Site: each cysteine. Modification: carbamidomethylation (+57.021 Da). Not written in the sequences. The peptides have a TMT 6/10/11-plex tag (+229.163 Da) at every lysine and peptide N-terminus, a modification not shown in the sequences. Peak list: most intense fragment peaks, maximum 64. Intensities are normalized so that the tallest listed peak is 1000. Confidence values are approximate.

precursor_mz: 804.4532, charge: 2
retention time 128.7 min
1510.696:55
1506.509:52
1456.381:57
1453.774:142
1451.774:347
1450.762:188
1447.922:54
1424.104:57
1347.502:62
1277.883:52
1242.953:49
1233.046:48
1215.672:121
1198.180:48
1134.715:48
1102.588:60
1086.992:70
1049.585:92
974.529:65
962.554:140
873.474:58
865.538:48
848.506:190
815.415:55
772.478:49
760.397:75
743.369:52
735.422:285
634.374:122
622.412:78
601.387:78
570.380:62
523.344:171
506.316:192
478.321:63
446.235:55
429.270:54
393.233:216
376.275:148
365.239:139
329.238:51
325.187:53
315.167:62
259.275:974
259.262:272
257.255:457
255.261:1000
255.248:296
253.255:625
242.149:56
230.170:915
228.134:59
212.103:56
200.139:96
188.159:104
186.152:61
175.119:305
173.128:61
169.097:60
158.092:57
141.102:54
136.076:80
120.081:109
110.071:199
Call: YLQTLNSIAAER (prob. 99%)
PTMs: only the fixed ones | Chemical formula: C68[13C]4H119N18[15N]O22 | Mass error: +2.3 ppm | Matched intensity: 33% | Cleavages seen: 9 of 11 | Measured neutral mass: 1606.892 Da | Order not shown by the fragments: A9-E11
Peaks accounted for:
1510.696:55 ?
1506.509:52 ?
1456.381:57 ?
1453.774:142 ?
1451.774:347 ?
1450.762:188 ?
1447.922:54 ?
1424.104:57 ?
1347.502:62 ?
1277.883:52 ?
1242.953:49 ?
1233.046:48 ?
1215.672:121 y(11)
1198.180:48 ?
1134.715:48 ?
1102.588:60 y(10)
1086.992:70 ?
1049.585:92 b(7)
974.529:65 y(9)
962.554:140 b(6)
873.474:58 y(8)
865.538:48 ?
848.506:190 b(5)
815.415:55 ?
772.478:49 ?
760.397:75 y(7)
743.369:52 y(7)-NH3
735.422:285 b(4)
634.374:122 b(3)
622.412:78 ?
601.387:78 ?
570.380:62 ?
523.344:171 ?
506.316:192 b(2)
478.321:63 a(2)
446.235:55 y(4)
429.270:54 ?
393.233:216 b(1)
376.275:148 ?
365.239:139 a(1)
329.238:51 ?
325.187:53 ?
315.167:62 y(6)-NH3²⁺
259.275:974 ?
259.262:272 ?
257.255:457 ?
255.261:1000 ?
255.248:296 ?
253.255:625 ?
242.149:56 ?
230.170:915 intact tag
228.134:59 ?
212.103:56 ?
200.139:96 ?
188.159:104 ?
186.152:61 ?
175.119:305 y(1)
173.128:61 ?
169.097:60 ?
158.092:57 y(1)-NH3
141.102:54 ?
136.076:80 imm. Y
120.081:109 ?
110.071:199 ?

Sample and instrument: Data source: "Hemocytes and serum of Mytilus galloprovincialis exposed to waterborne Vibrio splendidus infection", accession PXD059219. Sampled organism(s): Mytilus galloprovincialis. Experimental condition: run type: fraction series; material: hemocytes; tmt mix: 5 control and 5 Vibrio splendidus infected pools; fraction: high pH fraction 6. The peptides result from digestion with trypsin. MS/MS acquired on LTQ Orbitrap Elite.